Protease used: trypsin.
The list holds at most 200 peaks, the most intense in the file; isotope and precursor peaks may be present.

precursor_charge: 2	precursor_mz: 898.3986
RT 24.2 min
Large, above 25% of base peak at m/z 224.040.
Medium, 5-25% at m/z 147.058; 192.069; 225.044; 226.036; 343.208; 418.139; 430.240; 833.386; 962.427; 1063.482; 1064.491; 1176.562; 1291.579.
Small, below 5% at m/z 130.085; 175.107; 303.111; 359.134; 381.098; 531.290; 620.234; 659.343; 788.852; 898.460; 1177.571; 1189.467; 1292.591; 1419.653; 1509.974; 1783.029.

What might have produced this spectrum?
TTC(pam)QDITEC(pam)QTSPAR [0.99]

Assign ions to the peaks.
175.107 (a2) | 343.208 (y3) | 359.134 (b3-H2O) | 418.139 (internal C(pam)QD) | 430.240 (y4) | 531.290 (y5) | 620.234 (b5) | 659.343 (y6) | 788.852 (y13-NH3++) | 833.386 (y7) | 962.427 (y8) | 1063.482 (y9) | 1064.491 (y9 M+1) | 1176.562 (y10) | 1177.571 (y10 M+1) | 1291.579 (y11) | 1292.591 (y11 M+1) | 1419.653 (y12)

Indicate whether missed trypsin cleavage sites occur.
None were missed.

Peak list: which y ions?
y3, y4, y5, y6, y7, y8, y9, y10, y11 and y12.